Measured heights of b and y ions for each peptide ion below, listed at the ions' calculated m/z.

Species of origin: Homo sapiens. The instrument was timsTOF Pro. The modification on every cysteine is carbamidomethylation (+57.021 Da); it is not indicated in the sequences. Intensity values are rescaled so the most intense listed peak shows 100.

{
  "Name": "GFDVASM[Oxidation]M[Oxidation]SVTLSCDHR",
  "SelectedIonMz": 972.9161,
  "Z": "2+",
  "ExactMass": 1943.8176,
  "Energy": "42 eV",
  "mz_values": [312.178,320.124,419.193,490.230,577.262,587.235,674.267,724.297,787.352,888.399,987.468,1074.500,1221.535,1455.603],
  "intensity_values": [96,91,57,59,29,85,45,100,71,39,50,53,27,22],
  "label": ["y2+","b3+","b4+","b5+","b6+","y4+","y5+","b7+","y6+","y7+","y8+","y9+","y10+","y12+"]
}

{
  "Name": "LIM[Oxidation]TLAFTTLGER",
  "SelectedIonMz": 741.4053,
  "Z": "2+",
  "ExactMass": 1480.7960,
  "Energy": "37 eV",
  "mz_values": [227.175,304.162,361.183,374.211,474.267,475.258,575.315,588.343,659.380,676.362,806.448,823.431,894.468,907.496,1007.552,1008.543,1108.600,1255.635,1368.719],
  "intensity_values": [12,24,23,32,12,28,19,7,19,33,8,50,100,12,39,19,23,15,6],
  "label": ["b2+","y2+","y3+","b3+","y4+","b4+","y5+","b5+","b6+","y6+","b7+","y7+","y8+","b8+","y9+","b9+","y10+","y11+","y12+"]
}

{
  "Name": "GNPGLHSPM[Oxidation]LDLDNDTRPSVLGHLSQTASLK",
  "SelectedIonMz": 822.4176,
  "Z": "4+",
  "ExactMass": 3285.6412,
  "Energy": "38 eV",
  "mz_values": [260.197,326.146,347.229,439.230,454.208,492.777,519.314,521.288,568.264,576.289,627.364,647.372,663.321,734.404,760.374,847.488,847.981,907.409,925.429,962.516,984.547,1020.029,1041.569,1067.005,1076.572,1123.547,1152.058,1190.627,1264.145],
  "intensity_values": [29,32,65,60,26,53,38,100,46,36,40,17,39,67,26,38,28,24,33,38,10,27,30,36,48,8,46,22,37],
  "label": ["y2+","b4+","y3+","b5+","b9++","y9++","y5+","y10++","b11++","b6+","y12++","y6+","b7+","y7+","b8+","y8+","y16++","b9+","b17++","y18++","y9+","y19++","y10+","b20++","y20++","b21++","b22++","y22++","y23++"]
}

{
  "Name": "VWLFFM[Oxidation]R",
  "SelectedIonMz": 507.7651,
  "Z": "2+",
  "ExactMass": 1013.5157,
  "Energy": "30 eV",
  "mz_values": [286.155,322.154,399.239,469.223,616.291,729.375,915.455],
  "intensity_values": [45,8,15,43,60,100,15],
  "label": ["b2+","y2+","b3+","y3+","y4+","y5+","y6+"]
}

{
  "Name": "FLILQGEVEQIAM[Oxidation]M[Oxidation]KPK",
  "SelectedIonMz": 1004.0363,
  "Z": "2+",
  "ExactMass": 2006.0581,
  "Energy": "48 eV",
  "mz_values": [244.166,261.160,374.244,487.328,666.331,672.408,801.451,850.453,978.511,1029.562,1107.554,1206.622,1270.704],
  "intensity_values": [79,100,53,68,48,81,12,54,11,23,28,29,23],
  "label": ["y2+","b2+","b3+","b4+","y5+","b6+","b7+","y7+","y8+","b9+","y9+","y10+","b11+"]
}

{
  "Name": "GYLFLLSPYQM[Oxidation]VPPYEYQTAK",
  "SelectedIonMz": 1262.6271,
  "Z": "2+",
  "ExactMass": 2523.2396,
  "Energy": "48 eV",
  "mz_values": [334.176,447.256,481.245,594.329,610.320,707.413,739.362,794.445,1054.561,1096.531,1182.619,1342.635,1470.693],
  "intensity_values": [97,88,41,30,14,100,78,76,68,70,41,39,61],
  "label": ["b3+","y4+","b4+","b5+","y5+","b6+","y6+","b7+","b9+","y9+","b10+","y11+","y12+"]
}

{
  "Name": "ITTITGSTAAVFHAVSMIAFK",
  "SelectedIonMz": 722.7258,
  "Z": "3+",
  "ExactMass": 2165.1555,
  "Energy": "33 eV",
  "mz_values": [215.139,294.181,316.187,365.218,429.271,478.302,502.273,530.318,609.343,660.860,696.375,696.379,746.903,790.419,795.443,818.929,866.480,869.453,925.995,976.519,1003.539,1027.043,1150.608,1163.631,1391.750],
  "intensity_values": [34,41,36,45,37,20,100,48,15,27,19,21,29,50,6,43,46,41,22,26,47,45,22,16,23],
  "label": ["b2+","y2+","b3+","y3+","b4+","y4+","y9++","b5+","y5+","y12++","y6+","y13++","y14++","y15++","y7+","y16++","y8+","y17++","y18++","y19++","y9+","y20++","y10+","b12+","y13+"]
}

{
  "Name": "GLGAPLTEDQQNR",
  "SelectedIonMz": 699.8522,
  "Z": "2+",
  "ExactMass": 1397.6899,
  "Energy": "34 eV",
  "mz_values": [228.134,289.162,299.171,417.220,545.279,610.356,660.306,739.398,789.349,890.396,1003.480,1100.533,1228.592],
  "intensity_values": [30,73,57,58,43,100,85,31,65,100,77,94,15],
  "label": ["b3+","y2+","b4+","y3+","y4+","b7+","y5+","b8+","y6+","y7+","y8+","y9+","y11+"]
}

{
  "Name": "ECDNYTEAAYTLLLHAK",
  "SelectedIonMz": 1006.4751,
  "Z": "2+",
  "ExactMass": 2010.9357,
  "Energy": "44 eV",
  "mz_values": [355.209,468.293,519.150,581.377,682.214,694.461,783.261,795.509,912.304,958.572,983.341,1029.609,1100.646,1217.442,1229.689,1330.737,1607.843],
  "intensity_values": [100,90,54,63,27,62,59,65,10,58,39,34,63,30,10,48,21],
  "label": ["y3+","y4+","b4+","y5+","b5+","y6+","b6+","y7+","b7+","y8+","b8+","y9+","y10+","b10+","y11+","y12+","y14+"]
}

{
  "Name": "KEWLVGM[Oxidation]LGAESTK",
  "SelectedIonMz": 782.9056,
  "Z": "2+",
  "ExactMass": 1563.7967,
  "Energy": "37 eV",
  "mz_values": [248.160,258.145,335.193,444.224,464.235,535.272,557.308,592.294,656.377,705.378,852.413,860.433,909.435,973.518,1008.503,1101.576,1121.587,1230.619,1307.666,1317.651],
  "intensity_values": [73,63,94,8,34,15,50,46,100,32,50,63,53,35,61,39,42,18,15,52],
  "label": ["y2+","b2+","y3+","b3+","y4+","y5+","b4+","y6+","b5+","y7+","y8+","b7+","y9+","b8+","y10+","b10+","y11+","b11+","y12+","b12+"]
}

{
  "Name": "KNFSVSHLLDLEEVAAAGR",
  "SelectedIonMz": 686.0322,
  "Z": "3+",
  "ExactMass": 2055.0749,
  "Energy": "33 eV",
  "mz_values": [303.178,337.185,374.215,390.214,400.706,445.252,457.248,458.248,477.246,513.790,544.320,571.304,572.304,576.314,627.846,628.846,663.346,673.363,692.367,697.375,756.888,800.405,802.405,806.422,833.942,841.941,907.476,913.489,915.489,964.497,1026.573,1030.516,1141.600,1143.600,1256.684],
  "intensity_values": [21,27,66,32,39,100,50,32,26,22,43,47,34,38,36,35,10,50,52,29,13,31,44,22,47,31,20,34,34,14,12,37,12,19,10],
  "label": ["y3+","y7++","y4+","b3+","b7++","y5+","b8++","y9++","b4+","b9++","y6+","b10++","y11++","b5+","b11++","y12++","b6+","y7+","b12++","y13++","b13++","b7+","y8+","b14++","y16++","b15++","y17++","b8+","y9+","y18++","b9+","y10+","b10+","y11+","y12+"]
}

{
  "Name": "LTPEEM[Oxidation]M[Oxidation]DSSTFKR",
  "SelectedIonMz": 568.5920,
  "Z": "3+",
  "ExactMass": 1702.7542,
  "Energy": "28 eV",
  "mz_values": [450.282,494.232,551.330,567.750,632.271,638.362,696.792,725.394,745.319,840.421],
  "intensity_values": [100,70,88,92,83,75,64,60,73,56],
  "label": ["y3+","y8++","y4+","y9++","y10++","y5+","y11++","y6+","y12++","y7+"]
}

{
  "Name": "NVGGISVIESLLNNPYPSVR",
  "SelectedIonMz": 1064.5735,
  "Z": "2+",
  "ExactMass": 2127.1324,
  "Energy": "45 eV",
  "mz_values": [274.187,328.162,441.246,458.272,528.278,627.346,718.388,740.430,832.431,869.473,1059.558,1172.642],
  "intensity_values": [20,10,50,70,70,32,100,40,51,42,73,18],
  "label": ["y2+","b4+","b5+","y4+","b6+","b7+","y6+","b8+","y7+","b9+","y9+","y10+"]
}